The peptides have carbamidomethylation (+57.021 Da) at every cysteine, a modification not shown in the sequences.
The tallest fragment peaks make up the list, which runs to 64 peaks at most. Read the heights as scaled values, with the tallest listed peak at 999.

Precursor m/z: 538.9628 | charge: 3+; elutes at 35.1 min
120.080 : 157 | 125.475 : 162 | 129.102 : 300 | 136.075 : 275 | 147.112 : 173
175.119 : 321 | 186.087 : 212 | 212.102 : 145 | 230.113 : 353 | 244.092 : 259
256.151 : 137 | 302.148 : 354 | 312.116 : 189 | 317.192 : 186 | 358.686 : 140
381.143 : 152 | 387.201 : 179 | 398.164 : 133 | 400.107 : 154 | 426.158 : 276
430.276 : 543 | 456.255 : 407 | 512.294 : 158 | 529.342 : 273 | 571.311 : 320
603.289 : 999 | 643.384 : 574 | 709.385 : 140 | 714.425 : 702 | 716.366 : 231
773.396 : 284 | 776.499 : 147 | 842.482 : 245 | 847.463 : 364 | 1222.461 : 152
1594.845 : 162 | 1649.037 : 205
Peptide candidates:
- RLDAM[Oxidation]LGQANVLAAR - near certain
Mods: oxidation on M5; Molecular formula: C67H119N23O21S; Precursor mass error: -0.4 ppm; Intensity explained: 56%; Backbone bonds with an ion: 10 of 14; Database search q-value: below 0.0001; From protein: TPR_REGION domain-containing protein (tftc-3, Q95PV7); Protein positions: 251-265; Protein's organism: Caenorhabditis elegans; Neutral mass: 1613.867 Da; Order not shown by the fragments: R1-A4
Matched peaks:
120.080 : 157 (unassigned) | 125.475 : 162 (unassigned) | 129.102 : 300 (unassigned) | 136.075 : 275 (unassigned) | 147.112 : 173 (unassigned)
175.119 : 321 (y1) | 186.087 : 212 (internal-GQ) | 212.102 : 145 (unassigned) | 230.113 : 353 (unassigned) | 244.092 : 259 (unassigned)
256.151 : 137 (unassigned) | 302.148 : 354 (b5(2+)) | 312.116 : 189 (unassigned) | 317.192 : 186 (y3) | 358.686 : 140 (b6(2+))
381.143 : 152 (unassigned) | 387.201 : 179 (b7(2+)) | 398.164 : 133 (unassigned) | 400.107 : 154 (unassigned) | 426.158 : 276 (unassigned)
430.276 : 543 (y4) | 456.255 : 407 (b4) | 512.294 : 158 (unassigned) | 529.342 : 273 (y5) | 571.311 : 320 (unassigned)
603.289 : 999 (b5) | 643.384 : 574 (y6) | 709.385 : 140 (unassigned) | 714.425 : 702 (y7) | 716.366 : 231 (b6)
773.396 : 284 (b7) | 776.499 : 147 (unassigned) | 842.482 : 245 (y8) | 847.463 : 364 (unassigned) | 1222.461 : 152 (unassigned)
1594.845 : 162 (unassigned) | 1649.037 : 205 (unassigned)

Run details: Species: Caenorhabditis elegans. Proteins were digested with trypsin. Setup: Orbitrap Exploris 480, HCD.